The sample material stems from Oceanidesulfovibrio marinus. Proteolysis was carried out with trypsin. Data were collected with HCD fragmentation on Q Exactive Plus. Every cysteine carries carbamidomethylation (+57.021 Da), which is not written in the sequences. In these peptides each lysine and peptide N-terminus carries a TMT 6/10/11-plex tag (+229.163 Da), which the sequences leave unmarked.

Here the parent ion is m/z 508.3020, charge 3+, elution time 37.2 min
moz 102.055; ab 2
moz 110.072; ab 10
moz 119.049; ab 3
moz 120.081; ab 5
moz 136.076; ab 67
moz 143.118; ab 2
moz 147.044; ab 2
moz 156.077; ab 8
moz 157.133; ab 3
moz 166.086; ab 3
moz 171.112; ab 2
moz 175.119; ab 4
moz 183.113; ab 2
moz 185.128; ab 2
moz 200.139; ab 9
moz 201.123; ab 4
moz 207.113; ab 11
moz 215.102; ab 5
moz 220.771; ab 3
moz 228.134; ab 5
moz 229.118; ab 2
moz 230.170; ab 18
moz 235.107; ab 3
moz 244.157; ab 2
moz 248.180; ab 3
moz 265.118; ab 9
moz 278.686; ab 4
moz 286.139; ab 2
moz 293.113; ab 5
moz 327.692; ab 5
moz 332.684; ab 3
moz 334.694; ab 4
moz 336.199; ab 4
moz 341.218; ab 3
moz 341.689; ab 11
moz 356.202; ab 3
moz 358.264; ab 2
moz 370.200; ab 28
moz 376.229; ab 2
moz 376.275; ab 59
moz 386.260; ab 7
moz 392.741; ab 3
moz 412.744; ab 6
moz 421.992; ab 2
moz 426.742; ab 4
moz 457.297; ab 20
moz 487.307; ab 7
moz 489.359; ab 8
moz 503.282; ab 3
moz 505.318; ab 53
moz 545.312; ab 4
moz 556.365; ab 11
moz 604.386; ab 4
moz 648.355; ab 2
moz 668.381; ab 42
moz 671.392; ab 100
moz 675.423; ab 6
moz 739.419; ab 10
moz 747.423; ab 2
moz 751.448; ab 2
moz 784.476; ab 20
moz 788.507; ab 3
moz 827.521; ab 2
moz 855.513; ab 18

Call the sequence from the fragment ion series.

The uncharged mass of the precursor at m/z 508.3020 (3+) is 1521.884 Da.

From a start of water plus a proton (19.018), the y ions read from the C-terminal end:
y1 376.275: +357.257 = K(+229.16)
y2 505.318: +129.043 = E
y3 668.381: +163.063 = Y
y4 739.419: +71.038 = A
From the end of the y ladder to the whole peptide (MH+): 783.47 = a stretch of undetermined residues

Start at 1.007 (a proton) and follow the b series from the N-terminus:
b? 386.260: +385.253 = a gap that may be R, or G + V, after taking off the terminal +229.16 (this step gives no order)
b? 457.297: +71.037 = A
b? 556.365: +99.068 = V
b? 671.392: +115.027 = D
b? 784.476: +113.084 = L/I
b? 855.513: +71.037 = A
Going from the last b ion to the whole peptide (MH+ minus water): 649.37 = a stretch of undetermined residues

Reading, N- to C-terminus: {385.253}AVDLAYEK (unresolved stretches are given as masses). I and L are not distinguished.

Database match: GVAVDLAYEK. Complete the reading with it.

385.253: (+229.16)-GV, 385.253 by calculation
Total: 1521.881 Da calculated, 1521.884 Da from the precursor.

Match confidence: 0.99
Fragment matches: 671.392 -> b5, 136.076 -> imm. Y, 376.275 -> y1, 505.318 -> y2, 668.381 -> y3, 457.297 -> b3, 784.476 -> b6, 855.513 -> b7, 230.170 -> intact tag, 556.365 -> b4, 207.113 -> internal-AY-CO, 739.419 -> y4, 265.118 -> internal-YE-CO, 487.307 -> y2-H2O, 386.260 -> b2, 215.102 -> internal-VD, 293.113 -> internal-YE, 201.123 -> internal-DL-CO, 334.694 -> y3++, 235.107 -> internal-AY, 356.202 -> y7+++, 157.133 -> internal-LA-CO, 244.157 -> y2-H2O++, 143.118 -> internal-VA-CO, 229.118 -> internal-DL, 185.128 -> internal-LA, 286.139 -> internal-AVD, 171.112 -> internal-VA, 358.264 -> a2, 102.055 -> imm. E, 827.521 -> a7